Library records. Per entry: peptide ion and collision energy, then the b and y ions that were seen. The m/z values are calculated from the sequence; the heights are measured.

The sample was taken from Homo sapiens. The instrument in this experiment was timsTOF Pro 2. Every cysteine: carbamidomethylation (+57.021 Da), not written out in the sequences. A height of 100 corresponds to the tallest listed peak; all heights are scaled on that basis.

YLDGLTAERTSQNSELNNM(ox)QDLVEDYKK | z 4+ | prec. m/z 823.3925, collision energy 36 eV
| 277.155 | 100 | b2+
| 392.182 | 66 | b3+
| 438.271 | 45 | y3+
| 449.203 | 28 | b4+
| 505.264 | 9 | y8++
| 562.287 | 19 | b5+
| 604.301 | 39 | b11++
| 663.335 | 34 | b6+
| 682.341 | 47 | y5+
| 699.832 | 76 | y11++
| 734.372 | 77 | b7+
| 756.854 | 65 | y12++
| 781.409 | 19 | y6+
| 894.493 | 46 | y7+
| 921.433 | 72 | y15++
| 1009.520 | 20 | y8+
| 1120.563 | 31 | b10+
| 1137.579 | 55 | y9+
| 1141.521 | 9 | b20++
| 1214.574 | 65 | y20++
| 1284.614 | 23 | y10+
| 1508.677 | 21 | b26++

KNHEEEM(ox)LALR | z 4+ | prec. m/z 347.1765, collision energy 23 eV
| 288.203 | 79 | y2+
| 319.648 | 80 | b5++
| 359.240 | 66 | y3+
| 380.204 | 66 | b3+
| 384.170 | 81 | b6++
| 457.687 | 100 | b7++
| 472.324 | 45 | y4+
| 503.747 | 66 | y8++
| 509.247 | 30 | b4+
| 638.289 | 27 | b5+
| 767.332 | 42 | b6+
| 914.367 | 47 | b7+

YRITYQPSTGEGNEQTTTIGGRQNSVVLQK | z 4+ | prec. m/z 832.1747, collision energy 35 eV
| 320.172 | 37 | b2+
| 349.187 | 81 | b5++
| 413.216 | 50 | b6++
| 433.256 | 55 | b3+
| 461.743 | 44 | b7++
| 505.259 | 56 | b8++
| 534.303 | 40 | b4+
| 564.828 | 27 | y10++
| 584.293 | 31 | b10++
| 593.339 | 29 | y11++
| 648.815 | 52 | b11++
| 677.325 | 16 | b12++
| 697.367 | 30 | b5+
| 700.404 | 39 | y13++
| 734.347 | 24 | b13++
| 750.928 | 27 | y14++
| 798.868 | 31 | b14++
| 801.452 | 12 | y15++
| 825.425 | 100 | b6+
| 862.897 | 5 | b15++
| 865.481 | 23 | y16++
| 913.421 | 46 | b16++
| 930.003 | 43 | y17++
| 963.945 | 28 | b17++
| 987.024 | 34 | y18++
| 1009.510 | 34 | b8+
| 1015.535 | 23 | y19++
| 1071.627 | 27 | y9+
| 1080.056 | 35 | y20++
| 1099.522 | 25 | b20++
| 1108.567 | 25 | y21++
| 1110.558 | 13 | b9+
| 1159.091 | 44 | y22++
| 1167.579 | 34 | b10+
| 1202.607 | 28 | y23++
| 1251.133 | 43 | y24++
| 1296.622 | 26 | b11+
| 1298.754 | 6 | y12+
| 1469.718 | 8 | b27++

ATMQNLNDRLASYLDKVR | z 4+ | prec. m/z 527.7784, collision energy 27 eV
| 402.282 | 41 | y3+
| 517.309 | 62 | y4+
| 610.859 | 100 | y10++
| 630.393 | 56 | y5+
| 668.373 | 46 | y11++
| 725.394 | 72 | y12++
| 781.936 | 9 | y13++
| 793.457 | 41 | y6+
| 838.958 | 48 | y14++
| 880.489 | 28 | y7+
| 902.987 | 49 | y15++

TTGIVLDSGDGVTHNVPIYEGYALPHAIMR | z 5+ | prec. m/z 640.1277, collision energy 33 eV
| 260.124 | 20 | b3+
| 306.159 | 37 | y2+
| 314.173 | 30 | y5++
| 362.700 | 46 | y6++
| 373.208 | 17 | b4+
| 419.242 | 29 | y7++
| 419.243 | 12 | y3+
| 472.277 | 18 | b5+
| 490.281 | 39 | y4+
| 536.292 | 56 | y9++
| 564.803 | 25 | y10++
| 585.361 | 10 | b6+
| 627.340 | 25 | y5+
| 629.324 | 37 | y11++
| 677.336 | 38 | b14++
| 710.856 | 24 | y12++
| 724.392 | 100 | y6+
| 734.357 | 16 | b15++
| 767.398 | 4 | y13++
| 783.892 | 59 | b16++
| 787.420 | 22 | b8+
| 815.924 | 24 | y14++
| 832.418 | 28 | b17++
| 837.476 | 39 | y7+
| 844.441 | 20 | b9+
| 865.458 | 20 | y15++
| 908.513 | 22 | y8+
| 959.468 | 18 | b10+
| 1016.490 | 22 | b11+
| 1115.558 | 4 | b12+
| 1128.598 | 36 | y10+
| 1257.641 | 16 | y11+
| 1306.632 | 19 | y24++

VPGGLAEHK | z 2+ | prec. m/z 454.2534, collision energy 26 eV
| 284.172 | 20 | y2+
| 311.171 | 29 | b4+
| 413.214 | 17 | y3+
| 424.255 | 30 | b5+
| 484.251 | 16 | y4+
| 495.293 | 26 | b6+
| 597.336 | 10 | y5+
| 624.335 | 21 | b7+
| 654.357 | 33 | y6+
| 711.378 | 100 | y7+
| 761.394 | 14 | b8+
| 808.431 | 52 | y8+

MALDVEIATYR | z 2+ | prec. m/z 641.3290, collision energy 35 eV
| 316.169 | 41 | b3+
| 431.196 | 42 | b4+
| 439.230 | 46 | y3+
| 510.267 | 37 | y4+
| 530.264 | 40 | b5+
| 623.351 | 51 | y5+
| 659.307 | 48 | b6+
| 752.394 | 74 | y6+
| 772.391 | 28 | b7+
| 851.462 | 45 | y7+
| 966.489 | 100 | y8+
| 1079.573 | 27 | y9+
| 1150.610 | 24 | y10+

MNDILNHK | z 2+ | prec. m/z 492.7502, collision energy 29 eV
| 284.172 | 41 | y2+
| 361.118 | 41 | b3+
| 398.215 | 30 | y3+
| 474.202 | 26 | b4+
| 511.299 | 100 | y4+
| 624.383 | 26 | y5+
| 701.329 | 18 | b6+
| 739.410 | 51 | y6+
| 838.388 | 19 | b7+
| 853.453 | 70 | y7+

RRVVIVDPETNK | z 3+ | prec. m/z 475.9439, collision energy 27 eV
| 313.210 | 28 | b2+
| 362.203 | 31 | y3+
| 362.253 | 43 | b6++
| 412.278 | 20 | b3+
| 419.767 | 100 | b7++
| 468.293 | 12 | b8++
| 491.246 | 25 | y4+
| 511.346 | 22 | b4+
| 532.814 | 38 | b9++
| 583.338 | 30 | b10++
| 588.299 | 31 | y5+
| 624.430 | 52 | b5+
| 640.359 | 47 | b11++
| 703.326 | 52 | y6+
| 723.499 | 18 | b6+
| 802.394 | 14 | y7+
| 838.526 | 12 | b7+
| 1064.621 | 8 | b9+

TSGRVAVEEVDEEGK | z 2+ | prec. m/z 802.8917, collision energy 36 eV
| 462.219 | 100 | y4+
| 577.246 | 78 | y5+
| 671.383 | 89 | b7+
| 676.315 | 36 | y6+
| 800.426 | 75 | b8+
| 805.357 | 37 | y7+
| 929.469 | 62 | b9+
| 934.400 | 36 | y8+
| 1028.537 | 59 | b10+
| 1104.505 | 49 | y10+
| 1143.564 | 15 | b11+
| 1203.574 | 66 | y11+
| 1272.607 | 64 | b12+
| 1401.649 | 33 | b13+
| 1458.671 | 16 | b14+